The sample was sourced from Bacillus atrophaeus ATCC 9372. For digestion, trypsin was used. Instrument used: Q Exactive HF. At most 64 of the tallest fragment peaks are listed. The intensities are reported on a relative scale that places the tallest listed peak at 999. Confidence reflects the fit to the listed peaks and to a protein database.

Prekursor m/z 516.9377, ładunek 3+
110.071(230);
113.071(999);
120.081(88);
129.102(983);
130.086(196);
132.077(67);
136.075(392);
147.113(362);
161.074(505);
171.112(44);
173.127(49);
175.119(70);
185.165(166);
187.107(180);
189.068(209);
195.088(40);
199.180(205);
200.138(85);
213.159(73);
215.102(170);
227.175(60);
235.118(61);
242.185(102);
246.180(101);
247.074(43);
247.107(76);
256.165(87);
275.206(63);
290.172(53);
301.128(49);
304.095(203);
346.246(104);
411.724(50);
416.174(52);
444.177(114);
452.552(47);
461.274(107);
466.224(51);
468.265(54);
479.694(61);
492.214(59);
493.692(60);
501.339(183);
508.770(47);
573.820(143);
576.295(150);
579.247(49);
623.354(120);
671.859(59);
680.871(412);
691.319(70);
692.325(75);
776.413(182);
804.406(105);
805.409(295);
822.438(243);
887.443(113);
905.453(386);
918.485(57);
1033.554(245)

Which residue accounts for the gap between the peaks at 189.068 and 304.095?
Gap: 115.027 | Match: aspartate (D) | Residue mass: 115.027

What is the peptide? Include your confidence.
GMDVIKESIDDAKK
Confidence in the match: near certain, 99%
Competing matches: nothing close

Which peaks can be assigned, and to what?
y1-H2O 129.102, y1-NH3 130.086, y1 147.113, a2 161.074, b2 189.068, y2 275.206, b3 304.095, y3 346.246, y4 461.274, y9-NH3^2+ 508.770, y10^2+ 573.820, y5 576.295, y11^2+ 623.354, y12-H2O^2+ 671.859, y12^2+ 680.871, y7 776.413, y8-H2O 887.443, y8 905.453, y9 1033.554

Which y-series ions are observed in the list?
y1, y2, y3, y4, y5, y7, y8, y9, y10, y11 and y12.